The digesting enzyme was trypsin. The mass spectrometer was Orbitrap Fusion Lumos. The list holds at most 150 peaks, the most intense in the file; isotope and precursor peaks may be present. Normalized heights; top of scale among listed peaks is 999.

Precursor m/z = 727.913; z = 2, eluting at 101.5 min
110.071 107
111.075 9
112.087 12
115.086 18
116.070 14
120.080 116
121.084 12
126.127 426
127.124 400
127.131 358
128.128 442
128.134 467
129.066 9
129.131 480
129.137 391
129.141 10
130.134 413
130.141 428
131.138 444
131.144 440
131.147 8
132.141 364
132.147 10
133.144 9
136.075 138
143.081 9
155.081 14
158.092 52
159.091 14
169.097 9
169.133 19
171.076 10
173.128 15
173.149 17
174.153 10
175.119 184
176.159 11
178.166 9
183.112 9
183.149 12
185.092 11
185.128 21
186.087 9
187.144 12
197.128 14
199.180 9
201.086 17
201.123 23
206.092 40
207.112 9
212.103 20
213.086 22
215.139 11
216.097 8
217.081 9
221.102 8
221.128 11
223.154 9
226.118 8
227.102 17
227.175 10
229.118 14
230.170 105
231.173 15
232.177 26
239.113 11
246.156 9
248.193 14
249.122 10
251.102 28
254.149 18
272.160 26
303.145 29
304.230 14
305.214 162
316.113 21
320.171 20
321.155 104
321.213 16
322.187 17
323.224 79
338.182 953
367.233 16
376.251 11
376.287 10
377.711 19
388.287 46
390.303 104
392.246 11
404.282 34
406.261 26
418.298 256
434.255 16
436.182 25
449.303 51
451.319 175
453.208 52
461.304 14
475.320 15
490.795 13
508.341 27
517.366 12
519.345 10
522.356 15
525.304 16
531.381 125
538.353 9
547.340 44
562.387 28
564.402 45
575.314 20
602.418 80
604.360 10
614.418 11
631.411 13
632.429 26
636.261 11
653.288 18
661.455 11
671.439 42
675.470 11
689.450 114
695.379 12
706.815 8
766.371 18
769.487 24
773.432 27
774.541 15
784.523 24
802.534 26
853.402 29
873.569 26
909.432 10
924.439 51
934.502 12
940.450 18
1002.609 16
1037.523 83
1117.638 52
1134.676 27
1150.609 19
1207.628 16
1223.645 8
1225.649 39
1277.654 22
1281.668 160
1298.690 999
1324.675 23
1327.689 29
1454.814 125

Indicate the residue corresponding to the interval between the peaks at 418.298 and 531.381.
A residue mass of 113.084, that of leucine or isoleucine (L/I), matches the observed gap of 113.083.

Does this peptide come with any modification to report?
Yes, the following: a TMTpro tag on the N-terminus.

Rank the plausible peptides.
[+304.2071]-LLASIAEDYR (confidence 99%)

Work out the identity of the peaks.
Imm-R-NH3 112.087
reporter 126.127
reporter 127.124
reporter 127.131
reporter 128.128
reporter 128.134
reporter 129.131
reporter 129.137
reporter 129.141
reporter 130.134
reporter 130.141
reporter 131.138
reporter 131.144
reporter 131.147
reporter 132.141
reporter 132.147
reporter 133.144
Imm-Y 136.075
y1-NH3 158.092
int. SI-CO 173.128
y1 175.119
int. SI-H2O 183.112
int. LA 185.128
int. AE 201.086
int. SI 201.123
int. LAS-H2O 254.149
int. LAS 272.160
whole tag 305.214
int. AED 316.113
y2-H2O 320.171
y2-NH3 321.155
y2 338.182
a1 390.303
b1 418.298
y3-NH3 436.182
y3 453.208
b2 531.381
b3 602.418
y5-NH3 636.261
y5 653.288
a4 661.455
b4-H2O 671.439
b4 689.450
y6 766.371
a5 774.541
b5-H2O 784.523
b5 802.534
y7 853.402
b6 873.569
y8 924.439
b7 1002.609
y9 1037.523
b8 1117.638
precursor 1454.814

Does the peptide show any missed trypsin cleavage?
None.

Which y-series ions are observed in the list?
y1, y2, y3, y5, y6, y7, y8 and y9.

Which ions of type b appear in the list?
b1, b2, b3, b4, b5, b6, b7 and b8.